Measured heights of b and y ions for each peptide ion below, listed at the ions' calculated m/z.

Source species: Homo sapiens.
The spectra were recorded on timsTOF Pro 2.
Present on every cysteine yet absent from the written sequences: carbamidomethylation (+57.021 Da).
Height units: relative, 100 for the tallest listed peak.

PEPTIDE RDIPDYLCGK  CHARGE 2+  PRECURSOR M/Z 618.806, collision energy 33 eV
BEGIN PEAKS
272.135 [52] = b2
364.165 [18] = y3
385.219 [35] = b3
597.299 [100] = b5
640.312 [100] = y5
760.362 [26] = b6
852.392 [42] = y7
873.446 [5] = b7
965.476 [20] = y8
1033.477 [38] = b8
1080.503 [22] = y9
1090.499 [26] = b9
END PEAKS

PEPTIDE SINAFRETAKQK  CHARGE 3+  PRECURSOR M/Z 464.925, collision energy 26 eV
BEGIN PEAKS
275.171 [31] = y2
403.266 [13] = y3
430.751 [26] = y7(2+)
474.303 [10] = y4
504.285 [21] = y8(2+)
539.804 [27] = y9(2+)
575.351 [24] = y5
596.825 [100] = y10(2+)
653.367 [27] = y11(2+)
704.394 [5] = y6
860.495 [8] = y7
919.463 [21] = b8
1007.563 [13] = y8
END PEAKS

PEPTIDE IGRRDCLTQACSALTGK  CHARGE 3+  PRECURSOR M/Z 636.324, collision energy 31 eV
BEGIN PEAKS
204.134 [66] = y2
242.161 [87] = b4(2+)
299.675 [98] = b5(2+)
368.687 [51] = y7(2+)
379.690 [37] = b6(2+)
436.232 [100] = b7(2+)
483.315 [55] = b4
486.756 [64] = b8(2+)
576.335 [87] = y6
586.304 [89] = b10(2+)
709.835 [48] = b12(2+)
745.354 [46] = b13(2+)
801.896 [52] = b14(2+)
807.403 [80] = y8
852.419 [62] = b15(2+)
880.930 [82] = b16(2+)
1309.624 [46] = y12
END PEAKS

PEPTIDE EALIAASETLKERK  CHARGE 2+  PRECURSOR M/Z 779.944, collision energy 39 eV
BEGIN PEAKS
314.171 [94] = b3
427.255 [81] = b4
432.257 [15] = y3
498.292 [72] = b5
560.352 [67] = y4
774.483 [100] = y6
903.526 [60] = y7
990.558 [73] = y8
1061.595 [81] = y9
1132.632 [59] = y10
1245.716 [44] = y11
END PEAKS

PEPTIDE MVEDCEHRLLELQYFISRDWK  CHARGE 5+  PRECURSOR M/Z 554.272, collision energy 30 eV
BEGIN PEAKS
333.192 [45] = y2
402.722 [58] = y6(2+)
448.219 [100] = y3
476.256 [88] = y7(2+)
529.213 [71] = b8(2+)
557.788 [67] = y8(2+)
585.755 [46] = b9(2+)
678.359 [67] = y10(2+)
691.352 [51] = y5
706.818 [57] = b11(2+)
763.361 [32] = b12(2+)
804.436 [69] = y6
951.505 [51] = y7
1038.998 [21] = b16(2+)
1114.568 [27] = y8
1242.627 [22] = y9
END PEAKS

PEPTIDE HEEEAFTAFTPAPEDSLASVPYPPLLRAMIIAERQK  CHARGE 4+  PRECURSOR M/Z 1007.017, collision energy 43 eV
BEGIN PEAKS
880.376 [69] = b16(2+)
948.548 [100] = y16(2+)
972.437 [62] = b18(2+)
1062.453 [62] = b9
1163.500 [79] = b10
1331.590 [64] = b12
1431.781 [44] = y26(2+)
END PEAKS

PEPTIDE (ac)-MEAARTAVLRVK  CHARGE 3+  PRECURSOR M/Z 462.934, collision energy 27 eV
BEGIN PEAKS
303.101 [16] = b2
374.138 [19] = b3
402.282 [23] = y3
471.814 [35] = y8(2+)
507.333 [54] = y9(2+)
515.366 [26] = y4
542.851 [100] = y10(2+)
571.311 [12] = b10(2+)
607.372 [64] = y11(2+)
614.435 [20] = y5
685.472 [25] = y6
773.361 [2] = b7
786.520 [15] = y7
872.429 [6] = b8
END PEAKS

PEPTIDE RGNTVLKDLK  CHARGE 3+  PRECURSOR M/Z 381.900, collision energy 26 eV
BEGIN PEAKS
260.197 [83] = y2
308.705 [100] = y5(2+)
328.173 [48] = b3
375.224 [73] = y3
429.220 [98] = b4
442.751 [96] = b8(2+)
503.319 [57] = y4
528.289 [98] = b5
616.403 [60] = y5
641.373 [57] = b6
769.468 [71] = b7
884.495 [47] = b8
END PEAKS

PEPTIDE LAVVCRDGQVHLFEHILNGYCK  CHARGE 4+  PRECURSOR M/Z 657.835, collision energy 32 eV
BEGIN PEAKS
284.197 [51] = b3
307.143 [45] = y2
434.223 [59] = y7(2+)
527.228 [25] = y4
618.319 [21] = b11(2+)
640.808 [38] = y10(2+)
641.271 [46] = y5
674.861 [41] = b12(2+)
697.350 [24] = y11(2+)
754.355 [49] = y6
765.880 [40] = y12(2+)
812.917 [48] = b14(2+)
814.424 [29] = b7
815.414 [100] = y13(2+)
867.439 [36] = y7
871.445 [18] = b8
881.446 [38] = b15(2+)
907.954 [22] = y15(2+)
937.988 [44] = b16(2+)
999.504 [4] = b9
1004.498 [21] = y8
1051.552 [25] = b18(2+)
1098.572 [20] = b10
1280.609 [22] = y10
END PEAKS

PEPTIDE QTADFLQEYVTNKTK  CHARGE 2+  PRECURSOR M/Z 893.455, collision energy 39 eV
BEGIN PEAKS
376.255 [89] = y3
490.298 [100] = y4
563.246 [89] = b5
591.346 [19] = y5
676.330 [85] = b6
690.414 [48] = y6
804.389 [40] = b7
853.478 [83] = y7
933.431 [38] = b8
982.520 [41] = y8
1096.495 [98] = b9
1110.579 [55] = y9
1223.663 [84] = y10
END PEAKS

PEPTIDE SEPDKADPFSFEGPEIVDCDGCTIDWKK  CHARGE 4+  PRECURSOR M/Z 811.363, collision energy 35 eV
BEGIN PEAKS
217.082 [32] = b2
420.690 [21] = b8(2+)
461.287 [44] = y3
494.225 [49] = b9(2+)
504.253 [29] = y8(2+)
537.741 [56] = b10(2+)
557.257 [18] = b5
576.314 [37] = y4
628.294 [57] = b6
675.796 [33] = b12(2+)
689.398 [20] = y5
699.295 [33] = y11(2+)
743.321 [43] = b7
748.829 [37] = y12(2+)
752.833 [53] = b14(2+)
790.446 [11] = y6
805.371 [37] = y13(2+)
840.373 [19] = b8
869.892 [50] = y14(2+)
918.419 [38] = y15(2+)
923.431 [55] = b17(2+)
946.930 [100] = y16(2+)
987.442 [51] = b9
1007.498 [25] = y8
1011.451 [36] = y17(2+)
1074.474 [42] = b10
1084.985 [24] = y18(2+)
1122.525 [32] = y9
1128.501 [76] = y19(2+)
1221.542 [46] = b11
1350.585 [18] = b12
1397.582 [32] = y11
1407.641 [27] = y24(2+)
1496.651 [36] = y12
END PEAKS